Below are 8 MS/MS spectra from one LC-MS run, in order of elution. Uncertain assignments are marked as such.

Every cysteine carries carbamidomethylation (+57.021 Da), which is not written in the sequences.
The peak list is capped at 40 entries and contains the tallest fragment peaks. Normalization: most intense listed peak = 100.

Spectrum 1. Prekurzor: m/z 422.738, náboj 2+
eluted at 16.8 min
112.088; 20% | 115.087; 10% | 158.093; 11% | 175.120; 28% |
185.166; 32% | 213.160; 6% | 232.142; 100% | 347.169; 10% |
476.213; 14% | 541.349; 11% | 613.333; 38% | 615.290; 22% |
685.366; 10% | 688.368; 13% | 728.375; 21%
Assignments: 112.09 R-NH3 immonium, 158.09 y1-NH3, 175.12 y1, 185.17 a2, 213.16 b2, 232.14 y2, 347.17 y3, 476.21 y4, 613.33 b5, 615.29 y5-NH3, 728.38 y6-NH3
Candidate peptides:
#1 VLREDGR, confident, 99%
Calculated mass: 843.4563 Da
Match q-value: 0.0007

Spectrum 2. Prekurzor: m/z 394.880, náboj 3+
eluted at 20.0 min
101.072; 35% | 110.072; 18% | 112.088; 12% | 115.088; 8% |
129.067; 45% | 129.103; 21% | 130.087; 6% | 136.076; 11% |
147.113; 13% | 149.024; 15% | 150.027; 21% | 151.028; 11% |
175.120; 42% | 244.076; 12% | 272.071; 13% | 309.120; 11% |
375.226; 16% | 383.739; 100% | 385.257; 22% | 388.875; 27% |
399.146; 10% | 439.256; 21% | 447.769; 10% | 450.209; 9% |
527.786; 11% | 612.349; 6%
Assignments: 101.07 a1, 112.09 R-NH3 immonium, 175.12 y1, 272.07 b2-NH3, 375.23 y6-NH3^2, 383.74 y6^2, 385.26 y3, 388.88 prec-H2O^3, 399.15 b3-H2O, 439.26 y7-NH3^2, 447.77 y7^2, 527.79 y8^2
Candidate peptides:
#1 QCQPQRPLR, confident, 99%
Calculated mass: 1181.6088 Da
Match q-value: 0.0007

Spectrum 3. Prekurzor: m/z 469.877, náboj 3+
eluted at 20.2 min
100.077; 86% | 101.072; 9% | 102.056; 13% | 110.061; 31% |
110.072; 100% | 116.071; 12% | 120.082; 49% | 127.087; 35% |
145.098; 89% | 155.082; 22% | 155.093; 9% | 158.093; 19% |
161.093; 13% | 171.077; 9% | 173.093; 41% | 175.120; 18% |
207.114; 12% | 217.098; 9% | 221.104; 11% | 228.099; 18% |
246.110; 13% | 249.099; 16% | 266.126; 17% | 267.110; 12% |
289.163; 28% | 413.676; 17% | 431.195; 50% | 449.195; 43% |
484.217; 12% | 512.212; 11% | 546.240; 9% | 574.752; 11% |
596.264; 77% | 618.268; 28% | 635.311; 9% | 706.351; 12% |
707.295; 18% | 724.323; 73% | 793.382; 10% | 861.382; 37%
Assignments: 101.07 Q immonium, 102.06 E immonium, 110.07 H immonium, 120.08 F immonium, 145.10 a2, 155.08 b2-H2O, 158.09 y1-NH3, 173.09 b2, 175.12 y1, 228.10 int TSG-H2O, 246.11 int TSG, 249.10 int EH-H2O, 266.13 int HQ, 267.11 int EH, 289.16 y3, 431.20 y7^2, 449.20 y4, 546.24 y9^2, 574.75 y10^2, 596.26 y5, 618.27 y11^2, 707.30 y6-NH3, 724.32 y6, 861.38 y7
Candidate peptides:
#1 ATSGTEHQFCGGR, confident, 99%
Calculated mass: 1406.5997 Da
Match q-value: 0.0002

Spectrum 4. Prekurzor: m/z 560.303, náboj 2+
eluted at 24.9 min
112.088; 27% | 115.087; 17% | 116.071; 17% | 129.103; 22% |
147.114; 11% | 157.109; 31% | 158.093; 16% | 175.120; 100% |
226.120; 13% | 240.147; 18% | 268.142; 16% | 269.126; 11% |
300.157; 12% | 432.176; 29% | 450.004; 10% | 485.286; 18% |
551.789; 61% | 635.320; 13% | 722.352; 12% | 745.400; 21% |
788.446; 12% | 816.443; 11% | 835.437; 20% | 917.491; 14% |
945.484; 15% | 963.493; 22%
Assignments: 112.09 R-NH3 immonium, 157.11 y1-H2O, 158.09 y1-NH3, 175.12 y1, 268.14 b2-NH3, 485.29 b4, 551.79 prec-NH3^2, 635.32 y5, 722.35 y6, 745.40 b6, 788.45 a7, 816.44 b7, 835.44 y7, 917.49 a8, 945.48 b8, 963.49 y8
Candidate peptides:
#1 RQLSPYAER, confident, 99%
Calculated mass: 1118.5833 Da
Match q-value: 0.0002

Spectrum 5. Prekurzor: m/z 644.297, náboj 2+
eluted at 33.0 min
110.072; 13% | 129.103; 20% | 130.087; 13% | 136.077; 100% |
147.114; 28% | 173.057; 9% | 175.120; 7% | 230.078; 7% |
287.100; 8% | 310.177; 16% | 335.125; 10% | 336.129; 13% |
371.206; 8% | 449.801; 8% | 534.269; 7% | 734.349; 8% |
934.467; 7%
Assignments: none made
Candidate peptides: not identified

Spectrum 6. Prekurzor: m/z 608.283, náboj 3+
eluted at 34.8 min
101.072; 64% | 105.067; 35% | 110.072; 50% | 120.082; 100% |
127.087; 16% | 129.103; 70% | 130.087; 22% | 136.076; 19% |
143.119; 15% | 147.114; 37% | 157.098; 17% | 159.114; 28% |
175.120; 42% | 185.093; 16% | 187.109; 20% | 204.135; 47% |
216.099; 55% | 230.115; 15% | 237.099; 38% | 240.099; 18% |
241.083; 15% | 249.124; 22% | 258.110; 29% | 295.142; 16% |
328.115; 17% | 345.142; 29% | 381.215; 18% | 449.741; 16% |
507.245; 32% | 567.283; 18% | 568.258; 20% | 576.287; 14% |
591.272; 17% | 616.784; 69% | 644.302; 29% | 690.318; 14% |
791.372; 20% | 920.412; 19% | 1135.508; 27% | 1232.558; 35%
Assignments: 101.07 Q immonium, 110.07 H immonium, 120.08 F immonium, 129.10 y1-H2O, 130.09 y1-NH3, 147.11 y1, 157.10 int PS-CO, 159.11 a2, 185.09 int PS, 187.11 b2, 204.14 y2, 216.10 int SQ, 230.12 int QE-CO, 240.10 int QE-H2O, 258.11 int QE, 345.14 int SQE, 507.25 y5, 568.26 y10^2, 616.78 y11^2, 644.30 y6, 690.32 y12^2, 791.37 y7, 920.41 y8, 1135.51 y10, 1232.56 y11
Candidate peptides:
#1 VSQEFPSQEFHSSEGK, confident, 99%
Calculated mass: 1821.8170 Da
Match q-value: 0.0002

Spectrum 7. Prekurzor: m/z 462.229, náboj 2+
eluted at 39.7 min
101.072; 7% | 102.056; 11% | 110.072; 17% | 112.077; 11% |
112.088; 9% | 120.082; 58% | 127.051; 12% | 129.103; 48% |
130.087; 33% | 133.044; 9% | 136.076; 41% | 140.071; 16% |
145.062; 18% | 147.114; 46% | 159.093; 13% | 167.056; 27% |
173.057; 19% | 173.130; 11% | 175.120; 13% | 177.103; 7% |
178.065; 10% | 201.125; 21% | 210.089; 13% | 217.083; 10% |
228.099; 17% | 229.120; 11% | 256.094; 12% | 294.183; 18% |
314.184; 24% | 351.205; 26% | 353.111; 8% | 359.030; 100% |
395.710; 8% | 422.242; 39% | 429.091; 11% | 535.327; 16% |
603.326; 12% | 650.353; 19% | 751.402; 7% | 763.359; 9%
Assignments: 120.08 F immonium, 129.10 y1-H2O, 130.09 y1-NH3, 145.06 a2, 147.11 y1, 173.06 b2, 256.09 b3-H2O, 294.18 y2, 351.21 y3, 395.71 y8-H2O^2, 422.24 y4, 535.33 y5, 650.35 y6, 751.40 y7
Candidate peptides:
#1 DGTDIAGFK, confident, 99%
Calculated mass: 922.4396 Da
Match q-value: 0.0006

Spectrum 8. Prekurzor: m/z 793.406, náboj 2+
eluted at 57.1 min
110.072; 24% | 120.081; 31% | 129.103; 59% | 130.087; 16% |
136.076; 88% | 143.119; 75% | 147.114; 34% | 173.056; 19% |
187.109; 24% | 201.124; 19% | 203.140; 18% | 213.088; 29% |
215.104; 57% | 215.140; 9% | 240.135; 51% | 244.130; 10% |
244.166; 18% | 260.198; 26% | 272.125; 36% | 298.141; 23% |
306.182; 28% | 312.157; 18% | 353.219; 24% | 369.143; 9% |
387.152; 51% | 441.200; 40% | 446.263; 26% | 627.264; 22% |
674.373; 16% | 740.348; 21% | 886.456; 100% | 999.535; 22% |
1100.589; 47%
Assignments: 129.10 y1-H2O, 130.09 y1-NH3, 147.11 y1, 173.06 b2, 244.13 a3, 260.20 y2, 272.13 b3, 312.16 int PDV, 369.14 b4-H2O, 387.15 b4, 441.20 int PDVE, 446.26 y4, 627.26 int PDVEGE, 674.37 y6, 886.46 y8, 999.54 y9, 1100.59 y10
Candidate peptides:
#1 GDVDVTLPDVEGEIK, confident, 99%
Calculated mass: 1584.7883 Da
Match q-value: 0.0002

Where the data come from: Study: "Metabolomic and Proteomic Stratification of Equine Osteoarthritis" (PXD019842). The sample analysed here came from Equus caballus. Synovial fluid from horses with varying osteoarthritis severity was analysed by label-free proteomics, both native and after ProteoMiner depletion. The study aims to find protein markers that stratify osteoarthritis severity. The digesting enzyme was trypsin. The spectra were recorded on Q Exactive.